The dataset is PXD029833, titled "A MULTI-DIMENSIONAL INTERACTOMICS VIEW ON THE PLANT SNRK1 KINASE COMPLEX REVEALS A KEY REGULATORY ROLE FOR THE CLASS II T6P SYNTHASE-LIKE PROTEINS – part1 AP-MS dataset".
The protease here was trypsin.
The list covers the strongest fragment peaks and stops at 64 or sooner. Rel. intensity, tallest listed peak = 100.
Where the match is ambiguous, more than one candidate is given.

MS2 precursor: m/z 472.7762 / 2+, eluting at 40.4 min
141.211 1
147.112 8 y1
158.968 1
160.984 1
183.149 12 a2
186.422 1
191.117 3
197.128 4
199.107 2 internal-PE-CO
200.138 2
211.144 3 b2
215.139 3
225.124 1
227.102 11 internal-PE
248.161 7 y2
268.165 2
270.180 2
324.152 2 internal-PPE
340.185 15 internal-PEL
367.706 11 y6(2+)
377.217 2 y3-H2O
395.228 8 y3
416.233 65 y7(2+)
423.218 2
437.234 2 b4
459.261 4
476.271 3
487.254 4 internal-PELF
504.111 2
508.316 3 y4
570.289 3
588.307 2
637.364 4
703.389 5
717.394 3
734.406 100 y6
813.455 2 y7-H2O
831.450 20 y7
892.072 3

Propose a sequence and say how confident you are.
IPPELFTK
Match confidence: very strong

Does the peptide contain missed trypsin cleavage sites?
No missed cleavages.

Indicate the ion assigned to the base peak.
Peak at m/z 734.406, assigned y6: the last 6 residues (PELFTK), charge 1+.

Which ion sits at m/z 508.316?
What appears at m/z 508.316 is y4, namely the last 4 residues (LFTK), charge 1+.